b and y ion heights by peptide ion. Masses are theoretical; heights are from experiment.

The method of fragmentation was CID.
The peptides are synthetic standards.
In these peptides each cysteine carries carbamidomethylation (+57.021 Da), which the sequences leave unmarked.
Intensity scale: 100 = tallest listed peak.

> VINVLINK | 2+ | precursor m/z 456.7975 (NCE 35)
    147.11 = 3 y1
    213.16 = 27 b2
    244.17 = 2 y4²⁺
    261.16 = 6 y2
    293.70 = 2 y5²⁺
    327.20 = 10 b3
    350.72 = 2 y6²⁺
    374.24 = 13 y3
    407.26 = 5 y7²⁺
    426.27 = 13 b4
    487.32 = 17 y4
    539.36 = 10 b5
    586.39 = 12 y5
    652.44 = 6 b6
    700.44 = 100 y6
    766.48 = 4 b7
    813.52 = 3 y7

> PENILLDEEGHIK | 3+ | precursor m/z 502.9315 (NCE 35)
    147.11 = 2 y1
    199.13 = 8 y3²⁺
    227.10 = 13 b2
    260.20 = 10 y2
    292.16 = 1 y5²⁺
    341.15 = 24 b3
    356.68 = 12 y6²⁺
    397.26 = 4 y3
    414.20 = 43 y7²⁺
    454.28 = 100 y4
    470.74 = 44 y8²⁺
    567.31 = 89 b5
    583.32 = 48 y5
    624.30 = 47 b11²⁺
    640.85 = 45 y11²⁺
    680.40 = 40 b6
    705.37 = 24 y12²⁺
    712.36 = 41 y6
    795.42 = 21 b7
    827.39 = 78 y7
    924.47 = 5 b8
    940.47 = 28 y8
    1053.56 = 5 y9

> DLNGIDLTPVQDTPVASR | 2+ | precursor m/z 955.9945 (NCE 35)
    333.19 = 2 y3
    400.18 = 3 b4
    513.27 = 4 b5
    529.31 = 12 y5
    628.29 = 3 b6
    630.36 = 6 y6
    741.38 = 8 b7
    745.38 = 5 y7
    841.94 = 3 y16²⁺
    842.43 = 25 b8
    873.44 = 8 y8
    972.51 = 1 y9
    1038.55 = 3 b10
    1069.56 = 100 y10
    1166.61 = 2 b11
    1170.61 = 33 y11
    1281.63 = 2 b12
    1283.70 = 8 y12
    1382.68 = 5 b13
    1398.72 = 20 y13
    1568.83 = 1 y15
    1578.80 = 2 b15
    1649.84 = 3 b16
    1736.87 = 1 b17

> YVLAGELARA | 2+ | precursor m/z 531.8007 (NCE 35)
    246.16 = 7 y2
    263.14 = 38 b2
    280.16 = 2 y5²⁺
    317.19 = 12 y3
    376.22 = 21 b3
    400.73 = 21 y8²⁺
    430.28 = 19 y4
    447.26 = 23 b4
    450.27 = 2 y9²⁺
    487.28 = 86 b9²⁺
    504.28 = 17 b5
    559.32 = 8 y5
    616.34 = 66 y6
    633.32 = 10 b6
    687.38 = 45 y7
    746.41 = 9 b7
    800.46 = 100 y8
    817.45 = 9 b8
    899.53 = 2 y9
    973.55 = 1 b9